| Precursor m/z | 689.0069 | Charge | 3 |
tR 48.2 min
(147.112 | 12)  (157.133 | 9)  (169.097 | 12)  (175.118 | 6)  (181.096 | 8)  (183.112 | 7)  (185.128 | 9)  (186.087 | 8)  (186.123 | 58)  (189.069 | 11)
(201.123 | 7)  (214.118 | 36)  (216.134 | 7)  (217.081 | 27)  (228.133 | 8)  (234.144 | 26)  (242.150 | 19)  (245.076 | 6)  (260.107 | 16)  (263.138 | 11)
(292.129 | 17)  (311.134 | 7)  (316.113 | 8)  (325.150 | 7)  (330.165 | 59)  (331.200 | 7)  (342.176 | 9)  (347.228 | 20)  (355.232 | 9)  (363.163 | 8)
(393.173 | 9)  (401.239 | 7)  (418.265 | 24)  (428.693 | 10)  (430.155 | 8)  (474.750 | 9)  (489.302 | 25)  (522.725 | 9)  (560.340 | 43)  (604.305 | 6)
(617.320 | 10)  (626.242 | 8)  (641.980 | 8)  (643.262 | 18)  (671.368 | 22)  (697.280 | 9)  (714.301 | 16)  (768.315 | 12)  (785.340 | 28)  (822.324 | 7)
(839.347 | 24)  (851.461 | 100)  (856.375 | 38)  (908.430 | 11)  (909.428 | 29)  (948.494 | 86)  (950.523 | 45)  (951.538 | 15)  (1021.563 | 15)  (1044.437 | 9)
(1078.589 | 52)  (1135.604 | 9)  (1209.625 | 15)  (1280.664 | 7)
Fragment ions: 851.461 = y8; 186.123 = a2; 1078.589 = y11; 950.523 = y9; 560.340 = y6; 856.375 = b9; 214.118 = b2; 785.340 = b8; 217.081 = int. DE-CO; 234.144 = y2; 489.302 = y5; 418.265 = y4; 839.347 = b9-NH3; 671.368 = y7-NH3; 347.228 = y3; 643.262 = b6; 292.129 = int. YQ; 714.301 = b7; 260.107 = int. AMG; 1021.563 = y10; 1209.625 = y12; 147.112 = y1; 768.315 = b8-NH3; 189.069 = int. MG; 263.138 = int. VY; 157.133 = int. AL-CO; 697.280 = b7-NH3; 185.128 = int. AL; 1044.437 = b11; 342.176 = int. QAAA; 626.242 = b6-NH3; 430.155 = int. NADE; 186.087 = int. NA; 228.133 = int. GAV; 363.163 = int. YQA; 316.113 = int. ADE; 216.134 = y2-H2O; 401.239 = y4-NH3; 201.123 = y4-NH3^2; 1280.664 = y13; 311.134 = b3-NH3; 245.076 = int. DE
First choice: NVNADEAAAMGAVYQAAALSK [99%]
Modified residues: none
Formula: C87H141N25O31S
Intensity explained: 71%
Cleavages seen: 15 of 20
Neutral mass: 2063.999 Da

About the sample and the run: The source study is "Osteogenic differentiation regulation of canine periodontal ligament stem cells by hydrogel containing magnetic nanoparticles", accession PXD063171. Sample organism: Canis lupus lupus. The study tests whether an injectable silk fibroin hydrogel containing magnetic nanohydroxyapatite and/or osteogenic growth peptide promotes osteogenic differentiation of canine periodontal ligament stem cells. Proteomics of cells cultured with the different hydrogel formulations was used to identify the signalling pathways involved. For digestion, trypsin was used. Which instrument? Q Exactive.